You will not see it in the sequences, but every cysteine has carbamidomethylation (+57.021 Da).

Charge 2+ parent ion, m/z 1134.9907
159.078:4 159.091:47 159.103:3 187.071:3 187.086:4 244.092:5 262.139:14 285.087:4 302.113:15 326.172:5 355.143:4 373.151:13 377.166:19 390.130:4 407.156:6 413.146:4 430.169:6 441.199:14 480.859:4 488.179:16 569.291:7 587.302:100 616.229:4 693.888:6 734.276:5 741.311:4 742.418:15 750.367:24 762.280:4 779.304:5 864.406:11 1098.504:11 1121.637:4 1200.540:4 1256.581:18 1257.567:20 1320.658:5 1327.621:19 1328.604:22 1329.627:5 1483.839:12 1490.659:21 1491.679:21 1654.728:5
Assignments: a2 (159.078), Imm-W (159.091), b2 (187.071), int DQ (244.092), y2 (262.139), int WD (302.113), int PLD (326.172), b3-H2O (355.143), b3 (373.151), y3 (377.166), int DQY (407.156), int WDQ (430.169), int PLDD (441.199), b4 (488.179), y5-H2O (569.291), y5 (587.302), b5 (616.229), y6 (750.367), b6-NH3 (762.280), b6 (779.304), y7 (864.406), y9 (1098.504), y11 (1256.581), y12 (1327.621), y13 (1490.659)
Potential peptides:
* DAWDQYYAGTSFNYPLDDK, probability 99%
Precursor mass error: +0.9 ppm | Share of listed intensity explained: 72% | Backbone bonds with an ion: 13 of 18 | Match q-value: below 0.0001 | Source protein: Tyrosine porin OpdT (opdT, Q9I0X7) | Neutral mass: 2267.967 Da | Residues the ladder does not order: D1-A2, G9-T10, S11-F12, P15-L16, D18-K19

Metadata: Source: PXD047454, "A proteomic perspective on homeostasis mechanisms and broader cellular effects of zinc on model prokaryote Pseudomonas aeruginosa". Organism of origin: Pseudomonas aeruginosa PAO1. The protease here was trypsin. Tandem mass spectra were obtained on Q Exactive.